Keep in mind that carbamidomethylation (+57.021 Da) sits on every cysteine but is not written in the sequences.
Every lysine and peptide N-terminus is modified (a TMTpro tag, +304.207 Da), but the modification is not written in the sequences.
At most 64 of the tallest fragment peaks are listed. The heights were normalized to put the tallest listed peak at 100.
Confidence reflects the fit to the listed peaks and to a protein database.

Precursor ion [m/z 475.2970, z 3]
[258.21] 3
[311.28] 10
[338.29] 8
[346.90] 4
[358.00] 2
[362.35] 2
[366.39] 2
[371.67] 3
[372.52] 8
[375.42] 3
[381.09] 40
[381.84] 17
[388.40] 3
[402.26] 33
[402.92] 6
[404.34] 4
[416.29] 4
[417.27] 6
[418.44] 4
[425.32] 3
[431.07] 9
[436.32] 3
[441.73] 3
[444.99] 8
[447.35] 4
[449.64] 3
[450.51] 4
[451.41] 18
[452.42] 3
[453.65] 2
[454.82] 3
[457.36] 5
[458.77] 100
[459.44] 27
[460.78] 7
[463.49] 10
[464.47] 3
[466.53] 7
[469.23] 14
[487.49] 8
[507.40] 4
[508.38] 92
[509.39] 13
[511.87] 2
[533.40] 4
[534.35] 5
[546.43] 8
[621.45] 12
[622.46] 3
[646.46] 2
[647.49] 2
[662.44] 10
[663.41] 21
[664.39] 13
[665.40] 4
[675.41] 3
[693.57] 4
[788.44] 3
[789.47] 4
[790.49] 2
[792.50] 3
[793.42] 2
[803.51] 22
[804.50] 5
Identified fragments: 451.41 -> y1+ | 508.38 -> y2+ | 621.45 -> y3+ | 311.28 -> y3++ | 546.43 -> b2+ | 675.41 -> b3+ | 803.51 -> b4+ | 402.26 -> b4++ | 458.77 -> b5++ | 452.42 -> y1+ M+1 | 509.39 -> y2+ M+1 | 622.46 -> y3+ M+1 | 804.50 -> b4+ M+1
Candidates:
1. LQEQLGK [99%]
Modifications: only the fixed ones | Chemical formula: C51[13C]14H112N12[15N]4O18 | Theoretical neutral mass: 1422.8692 Da | Cleavages seen: 5 of 6 | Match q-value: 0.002 | Source protein: Ribosome-binding protein 1 (Rrbp1, F1M853) | Protein positions: 1434-1440 | Neutral mass: 1422.869 Da

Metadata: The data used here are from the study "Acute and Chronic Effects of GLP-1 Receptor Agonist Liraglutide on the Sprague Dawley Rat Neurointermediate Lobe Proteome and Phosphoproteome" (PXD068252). Taxonomy: Rattus norvegicus. The digest was prepared with trypsin. Instrument and fragmentation method: Orbitrap Fusion Lumos, CID. Fragment masses are of low resolution, good to about 0.5 m/z.